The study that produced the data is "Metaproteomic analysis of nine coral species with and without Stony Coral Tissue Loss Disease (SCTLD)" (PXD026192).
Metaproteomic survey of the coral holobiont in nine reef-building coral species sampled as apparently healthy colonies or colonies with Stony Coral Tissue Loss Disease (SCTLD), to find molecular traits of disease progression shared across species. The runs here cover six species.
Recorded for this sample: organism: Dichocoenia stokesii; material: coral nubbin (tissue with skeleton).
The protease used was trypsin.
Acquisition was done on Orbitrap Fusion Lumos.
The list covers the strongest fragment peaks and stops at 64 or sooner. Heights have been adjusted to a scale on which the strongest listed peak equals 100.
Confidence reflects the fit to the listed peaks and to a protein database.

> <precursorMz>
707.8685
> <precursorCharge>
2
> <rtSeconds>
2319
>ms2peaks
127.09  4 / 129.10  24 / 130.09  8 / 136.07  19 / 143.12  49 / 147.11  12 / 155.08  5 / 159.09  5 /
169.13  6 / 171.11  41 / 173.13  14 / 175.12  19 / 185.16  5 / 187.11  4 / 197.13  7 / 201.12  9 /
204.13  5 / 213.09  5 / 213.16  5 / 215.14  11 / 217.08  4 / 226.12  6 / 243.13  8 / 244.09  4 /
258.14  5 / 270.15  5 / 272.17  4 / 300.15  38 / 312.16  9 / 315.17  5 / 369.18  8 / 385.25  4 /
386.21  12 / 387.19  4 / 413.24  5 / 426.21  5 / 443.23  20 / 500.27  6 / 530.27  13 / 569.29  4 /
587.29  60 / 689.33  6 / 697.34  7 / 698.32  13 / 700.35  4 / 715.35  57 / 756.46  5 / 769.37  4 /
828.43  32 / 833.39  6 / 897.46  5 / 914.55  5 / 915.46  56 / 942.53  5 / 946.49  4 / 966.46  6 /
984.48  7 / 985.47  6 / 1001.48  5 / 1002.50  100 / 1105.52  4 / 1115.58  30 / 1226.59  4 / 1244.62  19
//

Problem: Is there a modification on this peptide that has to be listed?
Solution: No, nothing to report.

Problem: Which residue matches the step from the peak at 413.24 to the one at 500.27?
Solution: Spacing 87.03 -> serine (S), residue mass 87.03.

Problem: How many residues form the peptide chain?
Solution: 15 residues in total.

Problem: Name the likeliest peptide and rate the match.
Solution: GIELSSLQGSGPGGR [99%]

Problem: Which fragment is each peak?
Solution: 175.12 y1, 386.21 y4, 443.23 y5, 530.27 y6, 587.29 y7, 715.35 y8, 915.46 y10, 1002.50 y11, 1115.58 y12, 1244.62 y13, 171.11 b2, 300.15 b3, 413.24 b4, 500.27 b5, 369.18 y4-NH3, 426.21 y5-NH3, 697.34 y8-H2O, 698.32 y8-NH3, 897.46 y10-H2O, 984.48 y11-H2O, 985.47 y11-NH3, 569.29 b6-H2O, 143.12 a2, 385.25 a4, 127.09 internal GP-CO, 155.08 internal GP, 173.13 internal LS-CO, 201.12 internal LS, 215.14 internal IE-CO, 243.13 internal IE

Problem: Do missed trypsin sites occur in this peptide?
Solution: Zero.

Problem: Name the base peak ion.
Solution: Peak m/z 1002.50 -> y11: the last 11 residues (SSLQGSGPGGR), charge 1+.